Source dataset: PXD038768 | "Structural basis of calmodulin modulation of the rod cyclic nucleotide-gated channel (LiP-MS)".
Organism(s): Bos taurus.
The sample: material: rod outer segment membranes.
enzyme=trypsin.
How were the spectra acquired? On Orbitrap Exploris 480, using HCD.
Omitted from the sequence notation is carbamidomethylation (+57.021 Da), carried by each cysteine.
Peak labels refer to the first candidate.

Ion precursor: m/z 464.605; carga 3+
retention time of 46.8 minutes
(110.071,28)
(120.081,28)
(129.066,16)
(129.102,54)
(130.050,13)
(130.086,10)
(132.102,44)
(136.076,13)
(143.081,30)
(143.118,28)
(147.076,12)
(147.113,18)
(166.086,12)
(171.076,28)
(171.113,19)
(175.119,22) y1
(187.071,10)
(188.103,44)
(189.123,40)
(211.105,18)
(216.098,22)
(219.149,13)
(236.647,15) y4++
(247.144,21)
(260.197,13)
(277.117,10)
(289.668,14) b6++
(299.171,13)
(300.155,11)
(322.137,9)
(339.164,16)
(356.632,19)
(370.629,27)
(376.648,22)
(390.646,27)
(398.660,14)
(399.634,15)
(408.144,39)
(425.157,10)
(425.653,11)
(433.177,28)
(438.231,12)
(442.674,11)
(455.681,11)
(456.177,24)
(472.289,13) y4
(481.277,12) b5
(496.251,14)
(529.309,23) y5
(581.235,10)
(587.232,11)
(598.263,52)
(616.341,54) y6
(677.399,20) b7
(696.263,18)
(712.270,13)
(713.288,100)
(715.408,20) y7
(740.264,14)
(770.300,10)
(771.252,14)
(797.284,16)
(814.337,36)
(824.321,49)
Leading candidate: AKPSPPVVSGPTVR 0.90
Mods: none
Chemical formula: C62H106N18O18
Theoretical neutral mass: 1390.7932 Da
Source protein: Signal regulatory protein alpha (SIRPA, A0A3Q1M4J0)
Protein positions: 280-293
Taxon: Bos taurus
Observed mass: 1390.793 Da
Termini: one end was not made by the enzyme